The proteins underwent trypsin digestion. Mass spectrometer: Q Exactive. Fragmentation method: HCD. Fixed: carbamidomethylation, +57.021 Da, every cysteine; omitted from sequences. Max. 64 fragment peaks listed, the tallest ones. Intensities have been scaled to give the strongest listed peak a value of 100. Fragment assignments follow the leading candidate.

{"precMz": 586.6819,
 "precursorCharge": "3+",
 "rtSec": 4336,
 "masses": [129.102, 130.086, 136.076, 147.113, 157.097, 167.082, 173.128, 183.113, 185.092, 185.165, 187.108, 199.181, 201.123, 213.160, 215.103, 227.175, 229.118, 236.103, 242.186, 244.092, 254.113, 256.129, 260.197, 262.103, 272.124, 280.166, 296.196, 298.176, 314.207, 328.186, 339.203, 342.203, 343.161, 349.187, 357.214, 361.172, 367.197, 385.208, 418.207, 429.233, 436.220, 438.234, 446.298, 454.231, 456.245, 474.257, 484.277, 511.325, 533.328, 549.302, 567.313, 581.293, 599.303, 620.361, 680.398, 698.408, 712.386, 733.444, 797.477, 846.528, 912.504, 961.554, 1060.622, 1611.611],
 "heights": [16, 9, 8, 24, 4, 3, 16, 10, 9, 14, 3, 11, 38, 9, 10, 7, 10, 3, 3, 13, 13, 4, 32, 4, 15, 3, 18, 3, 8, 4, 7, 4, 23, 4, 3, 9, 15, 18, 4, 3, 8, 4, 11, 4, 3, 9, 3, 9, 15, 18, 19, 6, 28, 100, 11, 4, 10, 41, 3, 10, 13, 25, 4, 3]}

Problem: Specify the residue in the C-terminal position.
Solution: That is lysine (K).

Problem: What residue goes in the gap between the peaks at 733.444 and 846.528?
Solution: Gap: 113.084 | Match: leucine or isoleucine (L/I) | Residue mass: 113.084

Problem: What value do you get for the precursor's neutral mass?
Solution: 1757.024 Da, i.e. (m/z − 1.00728) × 3.

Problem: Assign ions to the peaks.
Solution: 129.102 y1-H2O | 130.086 y1-NH3 | 147.113 y1 | 157.097 internal PS-CO | 167.082 internal PS-H2O | 173.128 a2 | 183.113 b2-H2O | 185.092 internal PS | 185.165 internal LV-CO | 187.108 internal SV | 199.181 internal LI-CO | 201.123 b2 | 213.160 internal LV | 215.103 internal VD | 227.175 internal LI | 229.118 internal DL | 242.186 y2-H2O | 244.092 internal SSS-H2O | 254.113 internal PSS-H2O | 260.197 y2 | 262.103 internal SSS | 272.124 internal PSS | 280.166 internal SLP-H2O | 296.196 b3-H2O | 298.176 internal SLP | 314.207 b3 | 328.186 internal LVD | 342.203 internal DLI | 361.172 internal SSSV | 385.208 internal SLPS | 429.233 internal DLIS | 446.298 y4 | 484.277 internal PSSLV | 533.328 y5 | 567.313 b6-H2O | 599.303 internal PSSLVD | 620.361 y6 | 680.398 b7-H2O | 698.408 b7 | 733.444 y7 | 797.477 b8 | 846.528 y8 | 912.504 b9 | 961.554 y9 | 1060.622 y10

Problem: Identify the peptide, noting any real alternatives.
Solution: LSLPSSLVDLISSSVLK - 0.99

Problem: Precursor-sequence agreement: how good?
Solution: Taking 586.6801 as the calculated m/z, the error equals +3.0 ppm.

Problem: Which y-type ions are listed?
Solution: y1, y2, y4, y5, y6, y7, y8, y9 and y10.

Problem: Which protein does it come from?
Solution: Anthranilate synthase component 1 (trpE, B6EJA7), residues 107 to 123.